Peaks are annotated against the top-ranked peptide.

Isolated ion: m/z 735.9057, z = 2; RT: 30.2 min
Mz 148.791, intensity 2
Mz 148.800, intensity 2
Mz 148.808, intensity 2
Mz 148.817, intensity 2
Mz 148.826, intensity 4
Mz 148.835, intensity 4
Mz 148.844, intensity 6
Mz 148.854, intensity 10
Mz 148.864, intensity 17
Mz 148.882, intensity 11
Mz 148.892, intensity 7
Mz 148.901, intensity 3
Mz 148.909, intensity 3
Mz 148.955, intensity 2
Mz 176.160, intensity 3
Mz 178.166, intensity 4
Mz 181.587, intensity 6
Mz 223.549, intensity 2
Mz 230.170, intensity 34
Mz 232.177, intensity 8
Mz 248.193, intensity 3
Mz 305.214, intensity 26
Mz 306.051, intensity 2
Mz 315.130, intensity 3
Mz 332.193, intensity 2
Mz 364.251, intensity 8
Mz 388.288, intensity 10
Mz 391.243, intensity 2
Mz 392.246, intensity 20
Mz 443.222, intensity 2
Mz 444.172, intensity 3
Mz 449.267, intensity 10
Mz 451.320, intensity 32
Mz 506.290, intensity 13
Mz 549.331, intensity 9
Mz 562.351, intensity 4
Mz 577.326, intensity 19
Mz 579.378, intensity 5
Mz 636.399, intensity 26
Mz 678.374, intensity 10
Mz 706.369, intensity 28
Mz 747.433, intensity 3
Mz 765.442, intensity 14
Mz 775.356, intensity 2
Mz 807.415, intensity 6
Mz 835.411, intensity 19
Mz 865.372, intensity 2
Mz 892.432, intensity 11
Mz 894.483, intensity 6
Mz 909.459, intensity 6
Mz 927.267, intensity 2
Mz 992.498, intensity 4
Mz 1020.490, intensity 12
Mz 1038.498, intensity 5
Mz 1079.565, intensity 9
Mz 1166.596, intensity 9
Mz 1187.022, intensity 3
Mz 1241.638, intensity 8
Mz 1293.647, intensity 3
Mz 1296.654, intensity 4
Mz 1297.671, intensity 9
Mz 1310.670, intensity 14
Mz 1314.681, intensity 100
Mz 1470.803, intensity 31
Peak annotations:
mz,ion
451.320,y1
579.378,y2
636.399,y3
765.442,y4
894.483,y5
1079.565,y8
392.246,b1
449.267,b2
506.290,b3
577.326,b4
706.369,b5
835.411,b6
892.432,b7
1020.490,b8
562.351,y2-NH3
747.433,y4-H2O
364.251,a1
549.331,a4
678.374,a5
807.415,a6
992.498,a8
1470.803,parent
315.130,int(EGQ)
444.172,int(EEGQ)
305.214,tag ion
Leading candidate: [+304.2071]-SGGAEEGQK[+304.2071]
Conf.: 99%
Molecular formula: C49[13C]14H105N13[15N]4O22
Calculated monoisotopic mass: 1469.7971 Da
Error: -0.2 ppm
Cleavages seen: 8 of 8
Source protein: Protein RRP5 homolog (Pdcd11, Q6NS46)
Taxon: Mus musculus

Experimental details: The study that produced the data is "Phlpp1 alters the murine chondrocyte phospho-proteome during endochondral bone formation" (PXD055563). The sample was sourced from Mus musculus. The sample: material: chondrocytes; extract: total protein (unenriched); fraction: 07. The peptides come from proteins digested with trypsin. Instrument = Orbitrap Fusion Lumos.